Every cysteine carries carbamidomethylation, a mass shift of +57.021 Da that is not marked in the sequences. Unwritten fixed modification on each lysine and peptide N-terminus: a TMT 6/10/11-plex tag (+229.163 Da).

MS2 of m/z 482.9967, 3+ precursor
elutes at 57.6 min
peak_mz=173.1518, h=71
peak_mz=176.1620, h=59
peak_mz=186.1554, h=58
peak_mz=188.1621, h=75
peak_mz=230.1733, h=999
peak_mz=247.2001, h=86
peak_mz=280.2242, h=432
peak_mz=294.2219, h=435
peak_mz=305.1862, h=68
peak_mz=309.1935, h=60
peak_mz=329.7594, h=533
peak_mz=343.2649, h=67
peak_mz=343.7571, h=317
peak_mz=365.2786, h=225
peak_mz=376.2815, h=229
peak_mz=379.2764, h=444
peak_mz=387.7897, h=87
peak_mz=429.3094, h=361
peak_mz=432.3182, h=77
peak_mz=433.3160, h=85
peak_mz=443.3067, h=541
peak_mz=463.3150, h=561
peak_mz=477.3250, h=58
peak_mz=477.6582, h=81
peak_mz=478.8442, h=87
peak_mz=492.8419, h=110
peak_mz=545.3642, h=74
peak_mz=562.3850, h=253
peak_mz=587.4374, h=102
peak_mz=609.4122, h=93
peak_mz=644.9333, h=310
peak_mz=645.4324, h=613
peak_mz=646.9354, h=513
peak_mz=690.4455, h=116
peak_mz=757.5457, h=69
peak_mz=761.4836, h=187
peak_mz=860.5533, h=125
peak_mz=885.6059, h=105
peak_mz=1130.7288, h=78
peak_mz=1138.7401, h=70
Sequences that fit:
1) KVAQVSK [secure]
Monoisotopic mass: 1445.9538 Da; Precursor mass error: +10.0 ppm; Matched intensity: 53%; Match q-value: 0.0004; Protein's organism: Desulfitobacterium hafniense; Residues whose order the peaks leave open: none
Marked peaks: 230.1733: tag ion, 294.2219: b1^2, 343.7571: b2^2, 376.2815: y1, 379.2764: b3^2, 443.3067: b4^2, 463.3150: y2, 477.3250: precursor-NH3^3, 477.6582: precursor-NH3^3 M+1, 492.8419: b5^2, 562.3850: y3, 587.4374: b1, 690.4455: y4, 757.5457: b3, 761.4836: y5, 860.5533: y6, 885.6059: b4

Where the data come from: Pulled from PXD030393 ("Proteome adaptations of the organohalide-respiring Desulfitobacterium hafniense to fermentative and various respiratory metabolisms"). The sample comes from Desulfitobacterium hafniense DCB-2. The sample: strain: DCB-2; material: cells; extract: OFF-Gel peptide fraction; fraction: 12. Peptides were generated by digestion with trypsin. MS instrument: Orbitrap Fusion Lumos | fragmentation: HCD.